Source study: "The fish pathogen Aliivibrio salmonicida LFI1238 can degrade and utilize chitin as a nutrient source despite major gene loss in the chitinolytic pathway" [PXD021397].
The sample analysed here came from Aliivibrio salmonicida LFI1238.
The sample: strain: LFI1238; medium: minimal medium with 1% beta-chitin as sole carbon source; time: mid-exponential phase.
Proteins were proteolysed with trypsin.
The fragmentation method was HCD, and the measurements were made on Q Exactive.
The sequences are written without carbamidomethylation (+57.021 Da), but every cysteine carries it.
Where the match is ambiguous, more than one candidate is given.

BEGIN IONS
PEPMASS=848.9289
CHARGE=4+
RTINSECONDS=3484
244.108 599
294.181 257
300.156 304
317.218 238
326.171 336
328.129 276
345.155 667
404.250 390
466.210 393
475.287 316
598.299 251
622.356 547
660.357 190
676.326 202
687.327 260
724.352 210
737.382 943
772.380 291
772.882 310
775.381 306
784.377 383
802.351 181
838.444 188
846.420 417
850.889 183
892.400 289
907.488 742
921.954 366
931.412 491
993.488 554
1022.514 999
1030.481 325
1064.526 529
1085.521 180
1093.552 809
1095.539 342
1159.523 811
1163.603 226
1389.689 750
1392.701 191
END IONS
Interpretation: WGTPLTYDFEVRDHVALGELADGLDFASAVK
Probability correct: 90%
Runners-up: none
Molecular formula: C155H230N38O48 | Error: +4.1 ppm | Organism: Aliivibrio salmonicida | Neutral mass: 3391.686 Da | Residues the ladder does not order: W1-G2, P4-H14, V15-L17, G18-L20, G23-L24, A29-K31
Fragment assignments:
244.11 → b2+
300.16 → int LGE
317.22 → y3+
345.16 → b3+
404.25 → y4+
475.29 → y5+
622.36 → y6+
724.35 → b12-H2O++
737.38 → y7+
838.44 → y17++
850.89 → b14-NH3++
907.49 → y9+
1022.51 → y10+
1085.52 → b19-NH3++
1093.55 → y11+
1392.70 → y14+